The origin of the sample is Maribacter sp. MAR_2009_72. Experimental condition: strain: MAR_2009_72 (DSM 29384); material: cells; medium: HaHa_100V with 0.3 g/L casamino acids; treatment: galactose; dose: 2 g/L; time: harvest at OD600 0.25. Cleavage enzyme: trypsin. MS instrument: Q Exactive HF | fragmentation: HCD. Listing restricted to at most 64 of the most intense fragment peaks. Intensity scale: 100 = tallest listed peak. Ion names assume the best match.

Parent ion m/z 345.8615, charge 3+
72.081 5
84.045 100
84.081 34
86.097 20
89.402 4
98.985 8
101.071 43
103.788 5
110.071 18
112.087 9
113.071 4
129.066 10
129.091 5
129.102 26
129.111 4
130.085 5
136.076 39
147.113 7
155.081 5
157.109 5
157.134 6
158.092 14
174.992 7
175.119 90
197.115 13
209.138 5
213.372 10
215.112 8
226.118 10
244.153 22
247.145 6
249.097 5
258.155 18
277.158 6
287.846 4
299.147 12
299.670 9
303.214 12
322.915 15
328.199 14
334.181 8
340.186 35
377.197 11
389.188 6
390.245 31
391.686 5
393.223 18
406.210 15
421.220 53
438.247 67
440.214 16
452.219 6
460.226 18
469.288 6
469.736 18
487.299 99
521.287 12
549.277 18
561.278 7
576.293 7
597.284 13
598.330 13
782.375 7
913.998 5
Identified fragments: 175.119: y1+ | 303.214: y2+ | 390.245: y3+ | 487.299: y4+ | 244.153: y4++ | 258.155: b2+ | 421.220: b3+ | 549.277: b4+ | 157.109: y1-H2O+ | 158.092: y1-NH3+ | 469.288: y4-H2O+ | 598.330: y5-NH3+ | 299.670: y5-NH3++ | 129.111: a1+ | 393.223: a3+ | 340.186: parent-NH3+++ | 226.118: internal-QP | 84.045: immonium Q-NH3 | 84.081: immonium K-NH3 | 101.071: immonium Q | 112.087: immonium R-NH3 | 136.076: immonium Y
Interpretation: RTYQPSKR
Confidence in the match: high
PTMs: none
Calculated mass: 1034.5621 Da
Error: +0.5 ppm
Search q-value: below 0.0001
Neutral mass: 1034.563 Da